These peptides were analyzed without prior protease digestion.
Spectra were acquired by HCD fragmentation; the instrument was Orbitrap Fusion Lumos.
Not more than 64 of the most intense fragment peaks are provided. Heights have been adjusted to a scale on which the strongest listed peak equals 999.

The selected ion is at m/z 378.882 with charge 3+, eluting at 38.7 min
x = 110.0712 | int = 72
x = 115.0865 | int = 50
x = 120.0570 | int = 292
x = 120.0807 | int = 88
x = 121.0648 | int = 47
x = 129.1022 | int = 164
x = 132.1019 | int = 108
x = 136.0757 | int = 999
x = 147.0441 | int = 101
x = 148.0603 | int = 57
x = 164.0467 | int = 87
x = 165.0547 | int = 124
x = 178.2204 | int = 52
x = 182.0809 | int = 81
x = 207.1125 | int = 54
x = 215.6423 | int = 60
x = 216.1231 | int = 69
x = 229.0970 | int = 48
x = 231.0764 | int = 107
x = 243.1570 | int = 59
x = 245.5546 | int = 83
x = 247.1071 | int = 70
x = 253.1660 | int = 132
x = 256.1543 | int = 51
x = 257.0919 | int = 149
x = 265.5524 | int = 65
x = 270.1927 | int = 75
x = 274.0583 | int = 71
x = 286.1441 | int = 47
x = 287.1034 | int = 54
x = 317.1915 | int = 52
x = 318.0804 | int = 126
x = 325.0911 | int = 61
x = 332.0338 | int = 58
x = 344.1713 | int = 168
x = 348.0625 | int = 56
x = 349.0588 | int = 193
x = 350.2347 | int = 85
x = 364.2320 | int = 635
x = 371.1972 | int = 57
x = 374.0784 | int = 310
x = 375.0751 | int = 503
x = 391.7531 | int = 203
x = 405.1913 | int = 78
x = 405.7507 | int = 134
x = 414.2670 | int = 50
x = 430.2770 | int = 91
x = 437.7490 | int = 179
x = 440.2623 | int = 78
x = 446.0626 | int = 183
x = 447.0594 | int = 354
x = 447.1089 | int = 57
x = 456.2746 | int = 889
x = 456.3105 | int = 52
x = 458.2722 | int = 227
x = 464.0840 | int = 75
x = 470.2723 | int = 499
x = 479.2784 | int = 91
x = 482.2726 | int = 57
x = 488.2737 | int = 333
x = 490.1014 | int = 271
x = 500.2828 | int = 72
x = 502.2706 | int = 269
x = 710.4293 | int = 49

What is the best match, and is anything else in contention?
IRSTLRM[Oxidation]EL
Confidence: near certain, 99%

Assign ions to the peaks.
132.1019 y1, 270.1927 b2, 458.2722 b4, 364.2320 b6(2+), 437.7490 b7(2+), 502.2706 b8(2+), 500.2828 y4-CH4SO, 253.1660 b2-NH3, 440.2623 b4-H2O, 710.4293 b6-NH3, 430.2770 a4

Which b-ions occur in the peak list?
b2, b4, b6, b7 and b8.